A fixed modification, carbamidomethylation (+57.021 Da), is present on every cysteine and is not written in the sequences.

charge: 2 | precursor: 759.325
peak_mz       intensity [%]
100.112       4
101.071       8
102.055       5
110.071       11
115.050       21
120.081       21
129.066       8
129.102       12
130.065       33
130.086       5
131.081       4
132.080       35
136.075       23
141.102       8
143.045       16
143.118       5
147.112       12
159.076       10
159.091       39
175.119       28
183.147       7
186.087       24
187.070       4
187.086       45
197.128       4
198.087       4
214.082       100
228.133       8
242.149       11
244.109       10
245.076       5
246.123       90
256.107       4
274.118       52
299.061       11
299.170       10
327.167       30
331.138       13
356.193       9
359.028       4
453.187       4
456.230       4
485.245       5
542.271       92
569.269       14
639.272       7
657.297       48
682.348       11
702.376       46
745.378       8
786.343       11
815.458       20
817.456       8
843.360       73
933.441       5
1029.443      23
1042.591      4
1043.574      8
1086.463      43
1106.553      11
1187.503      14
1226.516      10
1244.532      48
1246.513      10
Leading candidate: SWGTGWGEN(deam)GYFR (99%)
Elemental formula: C70H88N18O21; Monoisotopic mass: 1516.6371 Da; Share of listed intensity explained: 53%; Bonds covered: 10 of 12; Protein match: Dipeptidyl peptidase 1 (CTSC, P53634); Species: Homo sapiens; Measured neutral mass: 1516.635 Da; Order taken from the database: S1-W2, Y11-F12
Assigned peaks: imm E = 102.055; imm F = 120.081; int. GT-CO = 131.081; imm Y = 136.075; int. GT = 159.076; imm W = 159.091; y1 = 175.119; int. GE = 187.070; int. WG = 244.109; int. EN(deam) = 245.076; a2 = 246.123; b2-H2O = 256.107; b2 = 274.118; b3 = 331.138; y3 = 485.245; y4 = 542.271; y5 = 657.297; y6 = 786.343; y7 = 843.360; y8 = 1029.443; y9 = 1086.463; y10 = 1187.503; y11-H2O = 1226.516; y11 = 1244.532

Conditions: Species: Homo sapiens. Sample details: run type: fraction series; strain: MHCC97H; material: cells; health: hepatocellular carcinoma; method: Q Exactive, data-dependent LC-MS/MS. Fragmentation was done with HCD.